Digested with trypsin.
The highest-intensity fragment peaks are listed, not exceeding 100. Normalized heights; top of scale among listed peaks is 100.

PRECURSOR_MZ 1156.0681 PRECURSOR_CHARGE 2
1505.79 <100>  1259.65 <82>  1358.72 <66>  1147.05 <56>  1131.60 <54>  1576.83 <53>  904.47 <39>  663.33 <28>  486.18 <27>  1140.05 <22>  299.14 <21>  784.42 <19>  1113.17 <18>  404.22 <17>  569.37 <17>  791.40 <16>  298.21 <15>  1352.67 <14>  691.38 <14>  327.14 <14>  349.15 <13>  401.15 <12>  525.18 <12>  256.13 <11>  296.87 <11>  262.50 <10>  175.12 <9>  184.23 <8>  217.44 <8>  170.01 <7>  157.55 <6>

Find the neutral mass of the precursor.
2310.122 Da = 2 × (m/z − 1.00728).

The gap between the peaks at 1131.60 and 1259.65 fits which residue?
The gap comes to 128.05. The residue that fits is glutamine (Q), residue mass 128.06.

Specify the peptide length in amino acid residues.
Residues: 20.

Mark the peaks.
y1 (175.12) | y3 (404.22) | y5 (663.33) | y7 (904.47) | y9 (1131.60) | y10 (1259.65) | y11 (1358.72) | y12 (1505.79) | y13 (1576.83) | b3-H2O (299.14) | b5-NH3 (486.18) | p-H2O 2+ (1147.05)

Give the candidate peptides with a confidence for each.
QSTADMTAFVQNLLQQMQTR
Probability correct: 99%

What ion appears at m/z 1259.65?
m/z 1259.65 = y10; the last 10 residues (QNLLQQMQTR), charge 1+.